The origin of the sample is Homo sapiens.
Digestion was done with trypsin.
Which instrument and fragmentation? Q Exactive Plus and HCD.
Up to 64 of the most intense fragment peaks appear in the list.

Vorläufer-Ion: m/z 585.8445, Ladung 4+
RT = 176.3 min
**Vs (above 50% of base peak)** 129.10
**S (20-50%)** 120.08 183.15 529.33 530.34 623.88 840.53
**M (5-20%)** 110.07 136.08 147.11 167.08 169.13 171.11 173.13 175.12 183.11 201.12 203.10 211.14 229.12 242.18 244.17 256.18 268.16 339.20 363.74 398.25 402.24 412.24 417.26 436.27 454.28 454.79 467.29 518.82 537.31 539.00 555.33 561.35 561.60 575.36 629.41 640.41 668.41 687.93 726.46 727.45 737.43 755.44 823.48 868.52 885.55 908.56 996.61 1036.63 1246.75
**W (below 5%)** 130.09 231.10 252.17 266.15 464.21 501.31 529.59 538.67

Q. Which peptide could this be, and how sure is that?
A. RVPTTLSIKPLGAIS[Phospho]PVLNRK, probability 99%

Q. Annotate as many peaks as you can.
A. y1-H2O (129.10), y4 (530.34), b12-NH3++ (623.88), int. PL-CO (183.15), b2-NH3++ (120.08), a8 (840.53), y10-H3PO4++ (518.82), b8 (868.52), b7 (755.44), b6 (668.41), b5 (555.33), int. PLGA (339.20), y3 (417.26), y5 (629.41), y10-H3PO4 (1036.63), y1 (147.11), int. PLG (268.16), y6++ (363.74), parent-H3PO4++++ (561.35), int. PL (211.14), parent-H3PO4++++ M+1 (561.60), y8-H3PO4 (908.56), int. LS (201.12), b5-H2O (537.31), y13-H3PO4++ (687.93), int. LS-CO (173.13), b12-NH3 (1246.75), b7-H2O (737.43), a7 (727.45), y7-H3PO4++ (398.25), int. LS-H2O (183.11), b4 (454.28), int. TT (203.10), b2 (256.18), y6 (726.46), int. LG (171.11), b9 (996.61), y8-H3PO4++ (454.79), int. IK (242.18), y11-H3PO4++ (575.36), b4-H2O (436.27), y1-NH3 (130.09)

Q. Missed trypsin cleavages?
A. No cut occurred after R1 and R20, so the count is 2.

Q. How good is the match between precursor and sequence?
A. The computed m/z is 585.8436; the error is therefore +1.5 ppm.

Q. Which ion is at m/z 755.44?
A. Ion: b7. m/z: 755.44. Corresponds to the first 7 residues (RVPTTLS), charge 1+.